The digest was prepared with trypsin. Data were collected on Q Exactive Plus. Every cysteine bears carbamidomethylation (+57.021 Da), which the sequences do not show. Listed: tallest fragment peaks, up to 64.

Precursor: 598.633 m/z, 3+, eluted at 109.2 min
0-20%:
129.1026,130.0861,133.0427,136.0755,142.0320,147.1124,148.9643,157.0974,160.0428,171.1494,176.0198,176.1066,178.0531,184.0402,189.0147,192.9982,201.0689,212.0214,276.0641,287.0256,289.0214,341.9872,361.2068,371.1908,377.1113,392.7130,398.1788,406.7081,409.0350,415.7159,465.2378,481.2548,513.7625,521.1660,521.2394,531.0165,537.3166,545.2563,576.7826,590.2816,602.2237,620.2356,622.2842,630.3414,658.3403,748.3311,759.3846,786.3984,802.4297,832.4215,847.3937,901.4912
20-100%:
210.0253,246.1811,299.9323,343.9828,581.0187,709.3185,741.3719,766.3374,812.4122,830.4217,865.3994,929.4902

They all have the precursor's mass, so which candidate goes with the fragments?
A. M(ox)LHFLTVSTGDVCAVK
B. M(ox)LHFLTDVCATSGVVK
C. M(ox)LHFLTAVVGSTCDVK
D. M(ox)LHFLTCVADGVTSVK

Answer: C

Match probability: 98%
Fragment annotation:
y(1) 147.1124
y(2) 246.1811
y(3) 361.2068
y(4) 521.2394
y(5) 622.2842
y(6) 709.3185
y(7) 766.3374
y(8) 865.3994
b(3) 398.1788
b(4) 545.2563
b(5) 658.3403
b(6) 759.3846
b(7) 830.4217
b(7)++ 415.7159
b(8) 929.4902
y(1)-H2O 129.1026
y(1)-NH3 130.0861
y(7)-H2O 748.3311
y(8)-H2O 847.3937
b(4)-CH4SO 481.2548
b(6)-H2O 741.3719
b(6)-H2O++ 371.1908
b(7)-H2O 812.4122
b(7)-H2O++ 406.7081
a(5) 630.3414
a(7) 802.4297
a(8) 901.4912
internal VG 157.0974
internal CD 276.0641
internal TCD 377.1113
Imm-C(cam) 133.0427